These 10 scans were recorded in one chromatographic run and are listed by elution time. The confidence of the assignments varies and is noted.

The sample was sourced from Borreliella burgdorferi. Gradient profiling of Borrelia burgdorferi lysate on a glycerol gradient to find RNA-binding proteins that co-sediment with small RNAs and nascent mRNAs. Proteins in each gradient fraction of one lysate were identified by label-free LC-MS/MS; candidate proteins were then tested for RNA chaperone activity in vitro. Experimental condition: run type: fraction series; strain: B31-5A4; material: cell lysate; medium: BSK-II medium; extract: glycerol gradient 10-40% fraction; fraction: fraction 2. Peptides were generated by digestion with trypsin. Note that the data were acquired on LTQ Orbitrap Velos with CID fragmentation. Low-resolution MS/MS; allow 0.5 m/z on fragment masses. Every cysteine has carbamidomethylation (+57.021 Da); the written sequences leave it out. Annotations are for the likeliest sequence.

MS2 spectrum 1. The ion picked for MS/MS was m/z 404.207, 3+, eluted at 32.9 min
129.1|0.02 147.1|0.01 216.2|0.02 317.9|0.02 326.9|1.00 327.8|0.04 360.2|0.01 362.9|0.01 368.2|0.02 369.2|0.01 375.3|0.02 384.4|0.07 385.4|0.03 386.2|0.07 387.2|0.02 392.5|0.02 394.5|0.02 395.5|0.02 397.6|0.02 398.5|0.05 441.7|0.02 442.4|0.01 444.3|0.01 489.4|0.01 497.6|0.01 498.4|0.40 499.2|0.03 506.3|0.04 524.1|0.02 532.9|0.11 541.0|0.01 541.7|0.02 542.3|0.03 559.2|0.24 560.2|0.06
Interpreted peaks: 129.1: y1-H2O+, 216.2: b2+, 326.9: y5++, 384.4: y6++, 441.7: y7++, 498.4: y8++, 532.9: b9++, 559.2: b5+, 560.2: b5+ isotope
Proposed sequence: SKLDDSRFDK
How sure: 99%

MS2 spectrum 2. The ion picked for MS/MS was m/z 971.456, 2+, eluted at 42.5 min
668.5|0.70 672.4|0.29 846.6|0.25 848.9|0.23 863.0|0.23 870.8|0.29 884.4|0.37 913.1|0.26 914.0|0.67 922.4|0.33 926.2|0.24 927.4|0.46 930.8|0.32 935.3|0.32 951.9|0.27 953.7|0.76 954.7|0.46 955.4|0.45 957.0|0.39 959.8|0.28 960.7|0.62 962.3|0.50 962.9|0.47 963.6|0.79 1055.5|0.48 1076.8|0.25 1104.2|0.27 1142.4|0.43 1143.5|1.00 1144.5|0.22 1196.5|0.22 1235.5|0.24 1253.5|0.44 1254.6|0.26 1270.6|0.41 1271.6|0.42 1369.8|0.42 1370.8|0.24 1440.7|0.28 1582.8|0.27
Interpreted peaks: 672.4: b6+, 884.4: y8+, 962.3: parent-H2O++, 1055.5: y10+, 1142.4: y11+, 1270.6: y12+, 1369.8: y13+, 1370.8: y13+ isotope, 1440.7: y14+
Proposed sequence: MKELAVQSGNGTYSDADR
How sure: 90%

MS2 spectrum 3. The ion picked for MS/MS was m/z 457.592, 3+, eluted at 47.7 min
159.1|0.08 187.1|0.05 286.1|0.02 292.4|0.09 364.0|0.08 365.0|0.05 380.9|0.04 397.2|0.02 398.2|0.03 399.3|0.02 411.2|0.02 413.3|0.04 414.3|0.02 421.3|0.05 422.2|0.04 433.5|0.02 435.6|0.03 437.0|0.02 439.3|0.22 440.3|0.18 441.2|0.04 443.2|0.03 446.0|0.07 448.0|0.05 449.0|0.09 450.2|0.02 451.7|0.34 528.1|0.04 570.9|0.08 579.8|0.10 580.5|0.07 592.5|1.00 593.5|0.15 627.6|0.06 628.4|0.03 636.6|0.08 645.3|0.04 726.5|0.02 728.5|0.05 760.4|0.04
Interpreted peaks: 451.7: parent-H2O+++, 579.8: y10++, 636.6: y11++, 645.3: y6+, 726.5: b6+, 760.4: y7+
Proposed sequence: VLREIDGQELAK
How sure: 90%

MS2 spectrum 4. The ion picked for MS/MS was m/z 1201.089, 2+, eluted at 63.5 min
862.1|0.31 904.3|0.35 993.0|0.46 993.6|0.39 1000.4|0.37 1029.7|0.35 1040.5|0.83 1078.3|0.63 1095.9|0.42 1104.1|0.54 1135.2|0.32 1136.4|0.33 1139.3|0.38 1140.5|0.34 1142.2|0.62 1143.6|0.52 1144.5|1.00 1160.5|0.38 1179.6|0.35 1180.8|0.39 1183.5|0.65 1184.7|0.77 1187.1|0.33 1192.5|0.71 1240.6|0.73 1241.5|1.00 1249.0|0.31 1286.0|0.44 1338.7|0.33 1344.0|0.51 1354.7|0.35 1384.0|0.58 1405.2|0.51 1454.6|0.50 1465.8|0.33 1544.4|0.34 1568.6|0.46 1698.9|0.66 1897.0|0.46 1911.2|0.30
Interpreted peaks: 1040.5: y9+, 1139.3: y10+, 1143.6: y20++, 1240.6: y11+, 1454.6: y13+, 1568.6: y14+
Proposed sequence: DLVFTKENTITVQQYDSNGTK
How sure: 90%

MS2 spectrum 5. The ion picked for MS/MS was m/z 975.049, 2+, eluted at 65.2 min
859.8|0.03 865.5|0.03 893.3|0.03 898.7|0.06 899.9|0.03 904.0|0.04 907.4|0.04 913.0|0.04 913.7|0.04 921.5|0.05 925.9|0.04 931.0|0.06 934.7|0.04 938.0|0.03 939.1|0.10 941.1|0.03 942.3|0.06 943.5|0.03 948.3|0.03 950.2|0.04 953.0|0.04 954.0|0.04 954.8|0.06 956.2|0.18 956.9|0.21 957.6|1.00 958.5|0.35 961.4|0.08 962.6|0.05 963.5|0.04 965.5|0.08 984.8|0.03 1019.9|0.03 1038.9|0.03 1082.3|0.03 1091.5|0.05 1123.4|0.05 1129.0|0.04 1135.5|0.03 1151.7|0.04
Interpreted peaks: 961.4: y9+, 962.6: y9+ isotope
Proposed sequence: AKEVLKGYVLEGTLTAEK
How sure: 60%

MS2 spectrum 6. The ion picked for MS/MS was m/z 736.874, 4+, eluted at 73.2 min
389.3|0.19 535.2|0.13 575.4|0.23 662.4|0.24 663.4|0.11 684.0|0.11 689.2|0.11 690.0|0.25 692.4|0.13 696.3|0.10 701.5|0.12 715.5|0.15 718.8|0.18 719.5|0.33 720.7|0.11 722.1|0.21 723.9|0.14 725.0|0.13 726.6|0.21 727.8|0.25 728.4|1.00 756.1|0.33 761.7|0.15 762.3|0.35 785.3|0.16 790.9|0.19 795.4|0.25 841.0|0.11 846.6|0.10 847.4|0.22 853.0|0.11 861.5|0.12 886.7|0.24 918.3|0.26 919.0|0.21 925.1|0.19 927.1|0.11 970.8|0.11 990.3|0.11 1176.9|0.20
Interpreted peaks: 389.3: y3+, 575.4: y4+, 662.4: y5+, 663.4: y5+ isotope, 692.4: b13++, 715.5: y6-H2O+, 861.5: y7+, 925.1: y26+++, 927.1: b18++, 970.8: b19++, 990.3: b20-H2O++
Proposed sequence: TAEELGMQPAKINTPASLSGSQASWTLR
How sure: 90%

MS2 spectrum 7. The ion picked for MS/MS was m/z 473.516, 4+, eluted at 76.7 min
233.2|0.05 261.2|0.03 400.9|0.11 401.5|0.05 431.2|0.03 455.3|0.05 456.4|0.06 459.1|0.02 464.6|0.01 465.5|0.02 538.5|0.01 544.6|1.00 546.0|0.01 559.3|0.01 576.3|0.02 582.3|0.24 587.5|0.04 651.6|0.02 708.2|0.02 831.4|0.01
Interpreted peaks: 233.2: a2+, 261.2: b2+, 400.9: y7++, 456.4: y8-H2O++, 465.5: y8++, 544.6: y14+++, 582.3: y15+++ or b15+++, 587.5: y10++
Proposed sequence: FLSELKEDEIKDLLAK
How sure: 99%

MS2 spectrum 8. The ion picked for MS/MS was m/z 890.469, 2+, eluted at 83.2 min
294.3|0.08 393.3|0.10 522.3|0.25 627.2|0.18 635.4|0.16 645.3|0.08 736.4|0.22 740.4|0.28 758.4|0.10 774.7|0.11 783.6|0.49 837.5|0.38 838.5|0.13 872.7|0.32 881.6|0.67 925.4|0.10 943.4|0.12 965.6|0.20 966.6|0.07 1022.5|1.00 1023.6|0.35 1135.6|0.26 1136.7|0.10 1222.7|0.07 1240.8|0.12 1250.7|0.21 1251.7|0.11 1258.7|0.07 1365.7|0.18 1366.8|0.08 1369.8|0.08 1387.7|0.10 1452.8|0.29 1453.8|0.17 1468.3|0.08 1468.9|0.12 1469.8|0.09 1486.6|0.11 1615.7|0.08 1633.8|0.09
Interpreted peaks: 294.3: y2+, 393.3: y3+, 522.3: y4+, 627.2: b6-H2O+, 635.4: y5+, 645.3: b6+, 736.4: y6+, 740.4: b7-H2O+, 758.4: b7+, 783.6: y14++, 837.5: y7+, 838.5: y7+ isotope, 881.6: parent-H2O++, 925.4: b9-H2O+, 943.4: b9+, 965.6: y8+, 966.6: y8+ isotope, 1022.5: y9+, 1023.6: y9+ isotope, 1135.6: y10+, 1136.7: y10+ isotope, 1250.7: y11+, 1251.7: y11+ isotope, 1258.7: b12+, 1365.7: y12+, 1366.8: y12+ isotope, 1369.8: b13-H2O+, 1387.7: b13+, 1452.8: y13+, 1453.8: y13+ isotope, 1615.7: b15-H2O+, 1633.8: b15+
Proposed sequence: LTISDDLGQTTLEVFK
How sure: 99%

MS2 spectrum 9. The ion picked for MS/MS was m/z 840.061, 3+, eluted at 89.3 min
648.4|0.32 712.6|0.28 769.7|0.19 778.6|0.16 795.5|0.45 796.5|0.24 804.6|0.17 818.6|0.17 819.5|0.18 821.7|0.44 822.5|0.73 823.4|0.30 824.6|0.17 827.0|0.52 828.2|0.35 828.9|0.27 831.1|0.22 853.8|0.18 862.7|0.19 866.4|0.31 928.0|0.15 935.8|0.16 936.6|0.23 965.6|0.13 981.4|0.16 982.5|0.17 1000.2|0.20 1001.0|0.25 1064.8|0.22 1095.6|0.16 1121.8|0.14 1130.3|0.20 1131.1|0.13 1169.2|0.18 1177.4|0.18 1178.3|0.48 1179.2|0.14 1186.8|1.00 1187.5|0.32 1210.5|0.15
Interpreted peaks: 648.4: y5+, 712.6: b12++, 769.7: b13++, 795.5: y6+, 796.5: y6+ isotope, 818.6: b7+, 827.0: b14++, 862.7: b15++, 866.4: y7+, 965.6: b8+, 981.4: y8+, 1064.8: b18++, 1095.6: y9+, 1130.3: b19++, 1186.8: b20++, 1210.5: y10+ or y20++
Proposed sequence: VSINKEFFDDLDNDAFEQMIK
How sure: 99%

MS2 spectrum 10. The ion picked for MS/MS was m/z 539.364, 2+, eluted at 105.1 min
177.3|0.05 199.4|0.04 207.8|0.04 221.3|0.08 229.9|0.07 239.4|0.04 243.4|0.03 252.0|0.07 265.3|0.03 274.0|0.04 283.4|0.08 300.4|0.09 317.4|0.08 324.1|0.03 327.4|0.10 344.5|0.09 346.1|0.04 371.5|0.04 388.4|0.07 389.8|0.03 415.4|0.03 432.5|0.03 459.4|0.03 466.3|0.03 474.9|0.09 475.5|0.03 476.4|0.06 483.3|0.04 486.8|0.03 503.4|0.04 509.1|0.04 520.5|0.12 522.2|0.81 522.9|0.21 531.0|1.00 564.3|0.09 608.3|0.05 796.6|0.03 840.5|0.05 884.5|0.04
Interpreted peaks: none
Proposed sequence: unassigned